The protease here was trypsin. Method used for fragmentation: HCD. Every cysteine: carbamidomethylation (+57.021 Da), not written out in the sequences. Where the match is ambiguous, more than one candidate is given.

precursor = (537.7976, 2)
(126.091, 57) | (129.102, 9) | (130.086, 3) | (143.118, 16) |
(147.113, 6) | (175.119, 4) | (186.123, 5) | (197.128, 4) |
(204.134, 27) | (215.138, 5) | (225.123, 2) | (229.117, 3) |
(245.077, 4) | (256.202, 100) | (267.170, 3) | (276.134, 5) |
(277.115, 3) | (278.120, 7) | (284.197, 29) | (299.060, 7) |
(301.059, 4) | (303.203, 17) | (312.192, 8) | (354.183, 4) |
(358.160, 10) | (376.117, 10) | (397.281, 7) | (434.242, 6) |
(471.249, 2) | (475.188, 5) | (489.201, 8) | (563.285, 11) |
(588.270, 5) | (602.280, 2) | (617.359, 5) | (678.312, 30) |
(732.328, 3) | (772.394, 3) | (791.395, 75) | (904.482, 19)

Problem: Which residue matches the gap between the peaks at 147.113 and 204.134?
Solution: Gap 57.021: glycine (G), residue mass 57.021.

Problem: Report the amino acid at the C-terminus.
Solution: That is lysine (K).

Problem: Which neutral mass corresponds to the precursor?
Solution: M = (m/z − 1.00728) × 2 = 1073.581 Da.

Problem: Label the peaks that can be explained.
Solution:
- 147.113: y1
- 204.134: y2
- 303.203: y3
- 434.242: y4
- 563.285: y5
- 678.312: y6
- 791.395: y7
- 904.482: y8
- 284.197: b2
- 397.281: b3
- 772.394: b6
- 129.102: y1-H2O
- 130.086: y1-NH3
- 186.123: y2-H2O
- 267.170: b2-NH3
- 143.118: a1
- 256.202: a2
- 229.117: internal ID
- 245.077: internal DE
- 358.160: internal IDE
- 376.117: internal DEM
- 475.188: internal DEMV
- 489.201: internal IDEM

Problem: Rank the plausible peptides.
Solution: (ac)-KLIDEMVGK
Confidence: almost certain
Also possible: n/a